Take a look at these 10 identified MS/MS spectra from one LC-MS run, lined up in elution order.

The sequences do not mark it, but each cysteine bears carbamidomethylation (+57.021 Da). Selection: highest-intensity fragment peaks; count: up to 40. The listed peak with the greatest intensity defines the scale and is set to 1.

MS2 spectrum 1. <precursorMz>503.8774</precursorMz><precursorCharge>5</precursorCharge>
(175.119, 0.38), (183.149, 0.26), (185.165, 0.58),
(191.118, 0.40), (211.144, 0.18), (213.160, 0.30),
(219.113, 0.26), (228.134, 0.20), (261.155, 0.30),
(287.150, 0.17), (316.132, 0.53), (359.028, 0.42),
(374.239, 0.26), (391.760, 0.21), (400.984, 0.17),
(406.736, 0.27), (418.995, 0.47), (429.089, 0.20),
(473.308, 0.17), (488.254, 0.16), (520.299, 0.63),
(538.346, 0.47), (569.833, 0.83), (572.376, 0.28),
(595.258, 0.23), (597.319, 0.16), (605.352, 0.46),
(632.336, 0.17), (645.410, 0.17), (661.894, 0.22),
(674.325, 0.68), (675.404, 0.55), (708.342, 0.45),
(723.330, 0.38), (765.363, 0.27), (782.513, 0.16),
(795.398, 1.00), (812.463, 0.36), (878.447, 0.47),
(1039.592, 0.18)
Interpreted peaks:
m/z 175.119: y1
m/z 538.346: y4
m/z 675.404: y5
m/z 812.463: y6
m/z 406.736: y6++
m/z 1039.592: y9
m/z 520.299: y9++
m/z 569.833: y10++
m/z 605.352: y11++
m/z 661.894: y12++
m/z 765.363: b8
m/z 878.447: b9
m/z 488.254: b10++
m/z 228.134: internal-AVG
m/z 316.132: internal-PAM(+15.99)
Proposed peptide: AVNSNHAAIPAM(+15.99)LAVGAVHHHLIR - strong
Likely also present: AFAHGLKPIVVINK, charge 3, m/z 502.98; its peaks: b2 219.113, y2 261.155, y3 374.239, y4 473.308, y5 572.376, y7 782.513

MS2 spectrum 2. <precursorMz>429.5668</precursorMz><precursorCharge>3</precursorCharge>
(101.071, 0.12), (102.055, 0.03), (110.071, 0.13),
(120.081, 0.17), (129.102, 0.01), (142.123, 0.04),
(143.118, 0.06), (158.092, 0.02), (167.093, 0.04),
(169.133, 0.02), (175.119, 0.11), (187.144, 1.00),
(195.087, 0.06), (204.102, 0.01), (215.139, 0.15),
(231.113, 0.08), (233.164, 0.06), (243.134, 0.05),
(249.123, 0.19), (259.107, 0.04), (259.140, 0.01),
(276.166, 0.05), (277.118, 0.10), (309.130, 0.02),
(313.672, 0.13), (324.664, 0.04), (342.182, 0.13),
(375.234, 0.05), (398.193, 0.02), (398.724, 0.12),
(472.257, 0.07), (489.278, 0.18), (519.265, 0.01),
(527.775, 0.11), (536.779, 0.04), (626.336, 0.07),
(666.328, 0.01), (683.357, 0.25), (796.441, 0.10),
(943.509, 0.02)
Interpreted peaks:
m/z 175.119: y1
m/z 276.166: y2
m/z 375.234: y3
m/z 489.278: y4
m/z 626.336: y5
m/z 313.672: y5++
m/z 683.357: y6
m/z 342.182: y6++
m/z 796.441: y7
m/z 398.724: y7++
m/z 943.509: y8
m/z 472.257: y8++
m/z 536.779: y9++
m/z 215.139: b2
m/z 158.092: y1-NH3
m/z 259.140: y2-NH3
m/z 666.328: y6-NH3
m/z 527.775: y9-H2O++
m/z 187.144: a2
m/z 167.093: internal-GH-CO
m/z 195.087: internal-GH
m/z 243.134: internal-LE
m/z 249.123: internal-EF-CO
m/z 259.107: internal-EF-H2O
m/z 277.118: internal-EF
m/z 309.130: internal-GHN
m/z 102.055: E immonium
m/z 110.071: H immonium
m/z 120.081: F immonium
Proposed peptide: TLEFLGHNVTR - very strong

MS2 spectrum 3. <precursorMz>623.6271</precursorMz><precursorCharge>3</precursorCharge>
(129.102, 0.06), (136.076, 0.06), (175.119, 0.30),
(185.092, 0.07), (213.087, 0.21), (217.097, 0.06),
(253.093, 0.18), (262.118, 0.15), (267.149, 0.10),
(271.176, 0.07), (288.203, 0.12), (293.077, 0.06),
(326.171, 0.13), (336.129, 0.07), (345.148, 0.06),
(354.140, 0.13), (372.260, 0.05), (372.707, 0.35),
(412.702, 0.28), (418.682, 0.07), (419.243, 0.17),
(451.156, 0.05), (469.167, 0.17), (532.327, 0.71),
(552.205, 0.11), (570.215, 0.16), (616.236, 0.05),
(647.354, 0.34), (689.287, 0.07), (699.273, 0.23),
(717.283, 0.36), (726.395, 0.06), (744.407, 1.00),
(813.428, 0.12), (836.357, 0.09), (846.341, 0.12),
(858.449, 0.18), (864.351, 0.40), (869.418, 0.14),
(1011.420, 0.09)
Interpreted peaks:
m/z 175.119: y1
m/z 288.203: y2
m/z 419.243: y3
m/z 532.327: y4
m/z 647.354: y5
m/z 744.407: y6
m/z 372.707: y6++
m/z 858.449: y7
m/z 354.140: b3
m/z 469.167: b4
m/z 570.215: b5
m/z 717.283: b6
m/z 864.351: b7
m/z 1011.420: b8
m/z 271.176: y2-NH3
m/z 726.395: y6-H2O
m/z 336.129: b3-H2O
m/z 451.156: b4-H2O
m/z 552.205: b5-H2O
m/z 699.273: b6-H2O
m/z 846.341: b7-H2O
m/z 689.287: a6
m/z 836.357: a7
m/z 185.092: internal-PD-CO
m/z 213.087: internal-PD
m/z 253.093: internal-DH
m/z 262.118: internal-FN
m/z 326.171: internal-PDL
Proposed peptide: TDHDTFFFNPDLMLR - very strong

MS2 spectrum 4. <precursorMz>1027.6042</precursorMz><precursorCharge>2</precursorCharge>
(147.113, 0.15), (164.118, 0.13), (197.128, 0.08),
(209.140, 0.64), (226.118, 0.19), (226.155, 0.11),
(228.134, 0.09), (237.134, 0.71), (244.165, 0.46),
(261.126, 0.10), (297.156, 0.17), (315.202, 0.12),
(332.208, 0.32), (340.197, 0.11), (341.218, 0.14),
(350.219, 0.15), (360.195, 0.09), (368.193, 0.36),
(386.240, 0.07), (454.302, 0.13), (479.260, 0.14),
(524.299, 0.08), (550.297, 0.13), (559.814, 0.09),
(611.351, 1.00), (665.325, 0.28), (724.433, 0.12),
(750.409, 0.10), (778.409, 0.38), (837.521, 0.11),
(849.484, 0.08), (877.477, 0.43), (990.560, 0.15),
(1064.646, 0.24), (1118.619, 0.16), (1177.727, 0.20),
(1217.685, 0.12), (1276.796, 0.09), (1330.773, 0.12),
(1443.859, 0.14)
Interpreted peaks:
m/z 147.113: y1
m/z 244.165: y2
m/z 315.202: y3
m/z 386.240: y4
m/z 611.351: y7
m/z 724.433: y8
m/z 837.521: y9
m/z 1064.646: y12
m/z 1177.727: y13
m/z 1276.796: y14
m/z 237.134: b2
m/z 350.219: b3
m/z 479.260: b4
m/z 550.297: b5
m/z 665.325: b6
m/z 778.409: b7
m/z 877.477: b8
m/z 990.560: b9
m/z 524.299: b10++
m/z 1118.619: b11
m/z 559.814: b11++
m/z 1217.685: b12
m/z 1330.773: b13
m/z 1443.859: b14
m/z 226.155: y2-H2O
m/z 332.208: b3-H2O
m/z 209.140: a2
m/z 750.409: a7
m/z 849.484: a8
m/z 226.118: internal-PGA
m/z 228.134: internal-GAV
m/z 297.156: internal-PGAA
m/z 341.218: internal-VIGA
m/z 368.193: internal-PGAAA
Proposed peptide: HVLEADLVIGAVLIPGAAAPK - very strong

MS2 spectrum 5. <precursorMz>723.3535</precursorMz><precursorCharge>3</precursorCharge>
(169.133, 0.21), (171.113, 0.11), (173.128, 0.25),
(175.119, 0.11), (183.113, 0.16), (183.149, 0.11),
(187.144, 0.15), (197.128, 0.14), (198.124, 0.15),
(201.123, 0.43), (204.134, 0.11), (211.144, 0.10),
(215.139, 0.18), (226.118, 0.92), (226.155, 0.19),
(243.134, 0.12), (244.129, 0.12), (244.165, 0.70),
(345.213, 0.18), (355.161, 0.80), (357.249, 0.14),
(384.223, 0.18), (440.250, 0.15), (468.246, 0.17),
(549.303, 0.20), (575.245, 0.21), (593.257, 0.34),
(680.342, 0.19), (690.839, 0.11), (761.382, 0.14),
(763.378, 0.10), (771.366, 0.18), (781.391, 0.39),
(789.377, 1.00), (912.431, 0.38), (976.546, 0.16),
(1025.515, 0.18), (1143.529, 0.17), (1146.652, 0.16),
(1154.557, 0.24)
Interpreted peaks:
m/z 244.165: y2
m/z 345.213: y3
m/z 549.303: y5
m/z 680.342: y6
m/z 781.391: y7
m/z 912.431: y8
m/z 1025.515: y9
m/z 1154.557: y10
m/z 244.129: b2
m/z 593.257: b5
m/z 789.377: b7
m/z 1143.529: b10
m/z 226.155: y2-H2O
m/z 384.223: y4-H2O
m/z 763.378: y7-H2O
m/z 226.118: b2-H2O
m/z 575.245: b5-H2O
m/z 771.366: b7-H2O
m/z 761.382: a7
m/z 169.133: internal-PV-CO
m/z 197.128: internal-PV
m/z 215.139: internal-EL-CO
m/z 243.134: internal-EL
m/z 355.161: internal-PQE
m/z 468.246: internal-PQEL
Proposed peptide: KDDFSPVPQELMTMFGTPK - very strong

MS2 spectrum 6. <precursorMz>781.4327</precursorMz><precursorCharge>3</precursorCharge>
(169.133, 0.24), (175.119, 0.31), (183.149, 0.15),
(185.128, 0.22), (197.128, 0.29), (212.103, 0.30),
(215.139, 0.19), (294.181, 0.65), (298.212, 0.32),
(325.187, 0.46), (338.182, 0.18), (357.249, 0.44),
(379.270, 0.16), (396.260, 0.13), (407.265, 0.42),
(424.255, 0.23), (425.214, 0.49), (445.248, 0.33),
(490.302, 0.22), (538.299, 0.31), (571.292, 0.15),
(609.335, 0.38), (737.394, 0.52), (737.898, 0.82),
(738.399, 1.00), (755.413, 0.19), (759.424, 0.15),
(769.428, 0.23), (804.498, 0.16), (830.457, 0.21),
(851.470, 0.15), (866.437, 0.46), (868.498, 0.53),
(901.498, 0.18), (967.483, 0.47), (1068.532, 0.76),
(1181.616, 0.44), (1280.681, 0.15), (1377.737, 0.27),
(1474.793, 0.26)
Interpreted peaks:
m/z 175.119: y1
m/z 338.182: y2
m/z 425.214: y3
m/z 538.299: y4
m/z 609.335: y5
m/z 737.394: y6
m/z 866.437: y7
m/z 967.483: y8
m/z 1068.532: y9
m/z 1181.616: y10
m/z 1280.681: y11
m/z 1377.737: y12
m/z 1474.793: y13
m/z 737.898: y13++
m/z 185.128: b2
m/z 298.212: b3
m/z 445.248: b4
m/z 769.428: b7
m/z 868.498: b8
m/z 804.498: b8-CH4SO
m/z 851.470: b8-NH3
m/z 169.133: internal-VP-CO
m/z 197.128: internal-VP
m/z 212.103: internal-PN
m/z 215.139: internal-IT
m/z 294.181: internal-VPP
m/z 325.187: internal-PNL
m/z 407.265: internal-LVPP
m/z 424.255: internal-PNLV
m/z 738.399: y13++ M+1
Proposed peptide: ALIM(+15.99)PNLVPPVITTEQALSYR - very strong

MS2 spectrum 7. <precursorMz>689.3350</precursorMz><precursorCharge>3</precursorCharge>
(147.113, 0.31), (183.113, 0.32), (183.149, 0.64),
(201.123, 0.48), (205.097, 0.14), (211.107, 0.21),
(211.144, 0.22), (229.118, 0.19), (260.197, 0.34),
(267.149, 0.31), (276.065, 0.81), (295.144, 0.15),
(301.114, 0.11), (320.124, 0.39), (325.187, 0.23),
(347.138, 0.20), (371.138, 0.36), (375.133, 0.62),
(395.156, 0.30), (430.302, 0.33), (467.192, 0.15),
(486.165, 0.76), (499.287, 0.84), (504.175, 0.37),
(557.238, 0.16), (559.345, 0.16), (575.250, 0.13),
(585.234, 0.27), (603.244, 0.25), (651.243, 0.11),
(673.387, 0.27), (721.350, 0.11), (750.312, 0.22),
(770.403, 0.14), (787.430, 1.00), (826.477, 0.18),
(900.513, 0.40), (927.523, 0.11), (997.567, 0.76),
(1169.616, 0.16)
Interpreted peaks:
m/z 147.113: y1
m/z 260.197: y2
m/z 430.302: y4
m/z 559.345: y5
m/z 673.387: y6
m/z 787.430: y7
m/z 900.513: y8
m/z 997.567: y9
m/z 499.287: y9++
m/z 1169.616: y11
m/z 229.118: b2
m/z 504.175: b4
m/z 603.244: b5
m/z 750.312: b6
m/z 770.403: y7-NH3
m/z 211.107: b2-H2O
m/z 371.138: b3-H2O
m/z 486.165: b4-H2O
m/z 585.234: b5-H2O
m/z 201.123: a2
m/z 575.250: a5
m/z 183.149: internal-PL-CO
m/z 205.097: internal-FG
m/z 211.144: internal-PL
m/z 267.149: internal-FF-CO
m/z 276.065: internal-CD
m/z 295.144: internal-FF
m/z 301.114: internal-NEG
m/z 320.124: internal-FGD
m/z 325.187: internal-PLN
m/z 375.133: internal-VCD
m/z 467.192: internal-FFGD
Proposed peptide: EVCDVFFGDPLNNEGLLK - very strong

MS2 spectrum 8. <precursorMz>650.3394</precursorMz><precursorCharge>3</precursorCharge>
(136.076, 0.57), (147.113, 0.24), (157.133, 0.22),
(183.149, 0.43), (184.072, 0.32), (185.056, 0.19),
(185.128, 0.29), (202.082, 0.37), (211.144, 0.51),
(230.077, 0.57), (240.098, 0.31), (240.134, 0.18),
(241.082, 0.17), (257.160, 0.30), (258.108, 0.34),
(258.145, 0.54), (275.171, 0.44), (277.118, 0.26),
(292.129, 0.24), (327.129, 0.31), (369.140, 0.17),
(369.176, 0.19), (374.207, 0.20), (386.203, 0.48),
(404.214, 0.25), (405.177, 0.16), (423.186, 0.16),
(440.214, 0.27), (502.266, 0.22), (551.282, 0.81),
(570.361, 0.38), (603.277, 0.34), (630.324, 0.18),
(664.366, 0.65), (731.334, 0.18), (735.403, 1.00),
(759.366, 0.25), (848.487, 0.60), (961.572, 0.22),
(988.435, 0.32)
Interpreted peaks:
m/z 147.113: y1
m/z 275.171: y2
m/z 404.214: y3
m/z 551.282: y4
m/z 664.366: y5
m/z 735.403: y6
m/z 848.487: y7
m/z 961.572: y8
m/z 230.077: b2
m/z 327.129: b3
m/z 440.214: b4
m/z 603.277: b5
m/z 731.334: b6
m/z 988.435: b8
m/z 257.160: y2-H2O
m/z 258.145: y2-NH3
m/z 386.203: y3-H2O
m/z 423.186: b4-NH3
m/z 202.082: a2
m/z 157.133: internal-LA-CO
m/z 183.149: internal-PL-CO
m/z 185.128: internal-LA
m/z 211.144: internal-PL
m/z 240.098: internal-QE-H2O
m/z 258.108: internal-QE
m/z 277.118: internal-FE
m/z 292.129: internal-YQ
m/z 374.207: internal-PLY
m/z 405.177: internal-FEQ
m/z 502.266: internal-PLYQ
m/z 630.324: internal-PLYQQ
m/z 759.366: internal-PLYQQE
m/z 136.076: Y immonium
Proposed peptide: NDPLYQQELLALFEQK - very strong

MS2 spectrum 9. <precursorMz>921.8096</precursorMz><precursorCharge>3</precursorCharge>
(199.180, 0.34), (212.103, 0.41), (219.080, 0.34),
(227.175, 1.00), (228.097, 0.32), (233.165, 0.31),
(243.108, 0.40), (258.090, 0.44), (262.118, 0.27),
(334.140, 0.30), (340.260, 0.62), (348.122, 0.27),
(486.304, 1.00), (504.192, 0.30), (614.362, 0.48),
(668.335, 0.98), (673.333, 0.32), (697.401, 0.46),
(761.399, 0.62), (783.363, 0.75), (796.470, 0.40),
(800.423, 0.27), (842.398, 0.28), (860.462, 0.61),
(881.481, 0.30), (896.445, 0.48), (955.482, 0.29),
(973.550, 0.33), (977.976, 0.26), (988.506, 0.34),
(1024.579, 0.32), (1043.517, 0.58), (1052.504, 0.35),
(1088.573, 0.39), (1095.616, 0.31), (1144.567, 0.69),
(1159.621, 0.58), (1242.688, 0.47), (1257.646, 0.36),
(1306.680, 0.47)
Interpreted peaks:
m/z 486.304: y4
m/z 614.362: y5
m/z 761.399: y6
m/z 860.462: y7
m/z 973.550: y8
m/z 1088.573: y9
m/z 1159.621: y10
m/z 1306.680: y11
m/z 842.398: b8
m/z 955.482: b9
m/z 697.401: y6-CH4SO
m/z 796.470: y7-CH4SO
m/z 1024.579: y9-CH4SO
m/z 1095.616: y10-CH4SO
m/z 1242.688: y11-CH4SO
m/z 896.445: y15-NH3++
m/z 334.140: internal-FAD
Proposed peptide: LAQTGDQQLFNQLFADLVM(+15.99)QPTLR - strong

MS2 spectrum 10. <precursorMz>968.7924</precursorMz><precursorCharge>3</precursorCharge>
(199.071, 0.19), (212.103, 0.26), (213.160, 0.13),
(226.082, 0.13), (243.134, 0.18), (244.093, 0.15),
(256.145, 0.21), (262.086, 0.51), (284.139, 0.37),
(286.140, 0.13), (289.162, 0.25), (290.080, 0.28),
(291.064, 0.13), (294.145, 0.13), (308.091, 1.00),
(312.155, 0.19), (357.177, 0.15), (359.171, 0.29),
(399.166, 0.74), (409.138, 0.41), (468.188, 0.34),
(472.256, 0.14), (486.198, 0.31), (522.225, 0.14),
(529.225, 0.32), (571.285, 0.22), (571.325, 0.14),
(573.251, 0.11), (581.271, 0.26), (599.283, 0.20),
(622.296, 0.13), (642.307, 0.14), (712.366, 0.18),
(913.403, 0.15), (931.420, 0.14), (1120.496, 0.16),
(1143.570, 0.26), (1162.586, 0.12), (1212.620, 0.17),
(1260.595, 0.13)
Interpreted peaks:
m/z 308.091: y2
m/z 409.138: y3
m/z 522.225: y4
m/z 1120.496: y9
m/z 573.251: b5
m/z 931.420: b8
m/z 1143.570: b10
m/z 290.080: y2-H2O
m/z 199.071: b2-H2O
m/z 312.155: b3-H2O
m/z 913.403: b8-H2O
m/z 286.140: internal-LGD
m/z 357.177: internal-LEN
m/z 359.171: internal-PNF
m/z 399.166: internal-PWD
m/z 472.256: internal-PNFI
m/z 486.198: internal-PWDS
m/z 571.325: internal-PNFIV
m/z 599.283: internal-PWDSI
m/z 712.366: internal-PWDSIL
Proposed peptide: ESLENPNFIVLGDENLPWDSILTCE - strong

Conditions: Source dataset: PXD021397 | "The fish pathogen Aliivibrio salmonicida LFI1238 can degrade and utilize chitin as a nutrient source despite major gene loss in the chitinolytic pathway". Organism(s): Aliivibrio salmonicida LFI1238. Sample conditions: strain: LFI1238; medium: minimal medium with 1% beta-chitin as sole carbon source; time: mid-exponential phase. Protease for the digest: trypsin. Which instrument and fragmentation? Q Exactive and HCD.